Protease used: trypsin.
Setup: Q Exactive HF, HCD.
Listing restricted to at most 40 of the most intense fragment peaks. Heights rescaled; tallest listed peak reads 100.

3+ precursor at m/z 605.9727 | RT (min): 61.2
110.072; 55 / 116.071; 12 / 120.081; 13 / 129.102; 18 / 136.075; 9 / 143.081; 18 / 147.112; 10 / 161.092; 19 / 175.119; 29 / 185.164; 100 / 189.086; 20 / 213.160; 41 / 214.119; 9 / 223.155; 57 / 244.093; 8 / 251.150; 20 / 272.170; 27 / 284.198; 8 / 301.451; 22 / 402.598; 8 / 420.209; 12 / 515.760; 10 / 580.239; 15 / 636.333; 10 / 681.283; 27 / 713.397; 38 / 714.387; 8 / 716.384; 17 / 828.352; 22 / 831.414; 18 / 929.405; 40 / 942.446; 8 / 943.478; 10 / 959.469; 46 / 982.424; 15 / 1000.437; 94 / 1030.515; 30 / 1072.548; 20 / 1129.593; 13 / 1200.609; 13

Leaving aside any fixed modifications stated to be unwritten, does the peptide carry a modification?
Modifications to report: none.

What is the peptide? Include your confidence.
STGDIAAAVSTEPSKEPR
Confidence in the match: 0.99
Also possible: none

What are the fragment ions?
- a2, 161.092
- y1, 175.119
- b2, 189.086
- AAA internal, 214.119
- y2, 272.170
- y9^2, 515.760
- y12^2, 636.333
- y6, 713.397
- y8, 943.478
- y9, 1030.515
- y10, 1129.593
- y11, 1200.609

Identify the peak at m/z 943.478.
That peak, m/z 943.478, is y8: the last 8 residues (TEPSKEPR), charge 1+.

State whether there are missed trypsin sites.
The enzyme failed to cut after K15, giving a count of 1.